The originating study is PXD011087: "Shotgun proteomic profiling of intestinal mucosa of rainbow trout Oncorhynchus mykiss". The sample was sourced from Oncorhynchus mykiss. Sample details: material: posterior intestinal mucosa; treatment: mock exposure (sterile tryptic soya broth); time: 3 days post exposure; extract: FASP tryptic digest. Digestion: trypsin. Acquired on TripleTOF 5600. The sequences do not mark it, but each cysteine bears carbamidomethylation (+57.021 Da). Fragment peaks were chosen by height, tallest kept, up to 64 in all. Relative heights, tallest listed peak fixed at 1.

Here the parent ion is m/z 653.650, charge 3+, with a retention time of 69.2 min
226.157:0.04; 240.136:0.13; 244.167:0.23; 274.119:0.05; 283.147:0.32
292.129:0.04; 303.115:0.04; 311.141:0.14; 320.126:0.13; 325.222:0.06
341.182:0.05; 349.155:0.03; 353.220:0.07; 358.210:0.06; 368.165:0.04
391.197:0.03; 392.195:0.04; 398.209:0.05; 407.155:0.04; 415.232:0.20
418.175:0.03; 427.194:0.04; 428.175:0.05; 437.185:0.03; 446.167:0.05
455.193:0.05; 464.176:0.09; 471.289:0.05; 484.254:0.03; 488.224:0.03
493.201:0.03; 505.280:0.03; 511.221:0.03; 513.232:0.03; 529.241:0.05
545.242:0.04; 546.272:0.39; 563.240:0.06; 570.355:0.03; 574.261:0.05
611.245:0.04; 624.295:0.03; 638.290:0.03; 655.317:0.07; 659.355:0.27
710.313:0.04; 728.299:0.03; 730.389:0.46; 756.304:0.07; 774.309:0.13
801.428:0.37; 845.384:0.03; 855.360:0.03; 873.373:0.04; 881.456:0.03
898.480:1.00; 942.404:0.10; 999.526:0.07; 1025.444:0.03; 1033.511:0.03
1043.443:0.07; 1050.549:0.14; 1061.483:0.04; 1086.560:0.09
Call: YFGSFGDVSTPAAIMGNPK, probability 99%
Chemical formula: C89H131N21O27S; Monoisotopic mass: 1957.9244 Da; Explained intensity: 79%; Backbone bonds with an ion: 14 of 18; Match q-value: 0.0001; Observed mass: 1957.928 Da
Labelled peaks: 898.480 [y9+], 730.389 [y7+], 546.272 [y5+], 801.428 [y8+], 283.147 [a2+], 659.355 [y6+], 244.167 [y2+], 415.232 [y4+], 311.141 [b2+], 240.136 [internal PAA], 774.309 [b7+], 320.126 [internal FGD], 942.404 [b9-H2O+], 1086.560 [y11+], 353.220 [internal PAAI], 756.304 [b7-H2O+], 1043.443 [b10-H2O+], 999.526 [y10+], 358.210 [y3+], 341.182 [y3-NH3+], 398.209 [y4-NH3+], 455.193 [b4+], 529.241 [y5-NH3+], 274.119 [internal FGS-H2O], 292.129 [internal FGS], 226.157 [y2-H2O+], 407.155 [internal SFGD], 303.115 [internal MGN], 873.373 [b8+], 368.165 [b3+], 437.185 [b4-H2O+], 845.384 [a8+], 881.456 [y9-NH3+], 855.360 [b8-H2O+]